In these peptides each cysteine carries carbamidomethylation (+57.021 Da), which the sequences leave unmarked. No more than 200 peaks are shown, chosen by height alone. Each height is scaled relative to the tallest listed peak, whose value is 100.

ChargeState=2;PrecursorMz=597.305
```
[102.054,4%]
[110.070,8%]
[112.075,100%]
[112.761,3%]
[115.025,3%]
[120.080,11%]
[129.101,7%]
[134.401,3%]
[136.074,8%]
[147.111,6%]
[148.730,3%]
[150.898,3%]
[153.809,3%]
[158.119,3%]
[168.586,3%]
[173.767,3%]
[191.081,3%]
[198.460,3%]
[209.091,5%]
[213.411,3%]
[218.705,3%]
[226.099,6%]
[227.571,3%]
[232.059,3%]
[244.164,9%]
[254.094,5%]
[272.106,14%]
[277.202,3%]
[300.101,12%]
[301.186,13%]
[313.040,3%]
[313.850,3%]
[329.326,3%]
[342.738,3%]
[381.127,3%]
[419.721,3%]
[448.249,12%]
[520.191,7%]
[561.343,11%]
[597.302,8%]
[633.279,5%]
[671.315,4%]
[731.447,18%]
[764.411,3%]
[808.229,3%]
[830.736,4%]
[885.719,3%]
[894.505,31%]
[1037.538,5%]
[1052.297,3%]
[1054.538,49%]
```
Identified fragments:
147.11  y1
244.16  y2
301.19  y3
448.25  y4
561.34  y5
731.45  y7
894.51  y8
1054.54  y9
300.10  b2
520.19  b4
633.28  b5
129.10  y1-H2O
112.08  a1
272.11  a2
597.30  parent^2
120.08  F immonium
136.07  Y immonium
Match: [+42.0106]-PCYGILFGPK, 0.99
PTMs: acetylation on the N-terminus | Molecular formula: C57H84N12O14S | Theoretical neutral mass: 1192.5951 Da | Explained intensity: 74% | From protein: Cysteine-rich protein 2 (CRIP2, P52943) | Protein's organism: Homo sapiens | Measured neutral mass: 1192.595 Da | Order not shown by the fragments: none

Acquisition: Sample origin: Homo sapiens. The digest was prepared with trypsin. Fragmented using HCD.